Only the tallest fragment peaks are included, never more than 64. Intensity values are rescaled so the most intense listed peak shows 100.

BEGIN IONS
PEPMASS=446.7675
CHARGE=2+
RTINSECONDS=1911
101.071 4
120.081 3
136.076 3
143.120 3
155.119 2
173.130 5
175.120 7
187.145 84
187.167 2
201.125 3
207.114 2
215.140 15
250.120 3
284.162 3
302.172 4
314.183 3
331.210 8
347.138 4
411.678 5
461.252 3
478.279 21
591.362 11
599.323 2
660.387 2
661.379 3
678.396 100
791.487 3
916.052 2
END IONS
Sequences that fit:
#1 TLSLFGVR: 99%
Chemical formula: C41H69N11O11
Calculated monoisotopic mass: 891.5178 Da
Error: +3.0 ppm
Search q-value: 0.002
Annotation: immonium F at 120.081; internal LS-CO at 173.130; y_1 at 175.120; a_2 at 187.145; internal LS at 201.125; b_2 at 215.140; b_3-H2O at 284.162; b_3 at 302.172; y_3-NH3 at 314.183; y_3 at 331.210; y_4-NH3 at 461.252; y_4 at 478.279; y_5 at 591.362; y_6-H2O at 660.387; y_6 at 678.396; y_7 at 791.487

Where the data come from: Species of origin: Desulfofundulus sp. TPOSR. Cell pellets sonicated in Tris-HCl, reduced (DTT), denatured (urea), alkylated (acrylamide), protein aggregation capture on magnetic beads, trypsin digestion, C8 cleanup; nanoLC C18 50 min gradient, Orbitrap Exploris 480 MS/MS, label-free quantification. Recorded for this sample: strain: TPOSR (DSM 110707); genome: GCF_011393055.1; material: cells; treatment: lactate (20 mM) as electron donor; time: mid-exponential phase. enzyme=trypsin. Mass spectrometer Orbitrap Exploris 480, fragmentation HCD.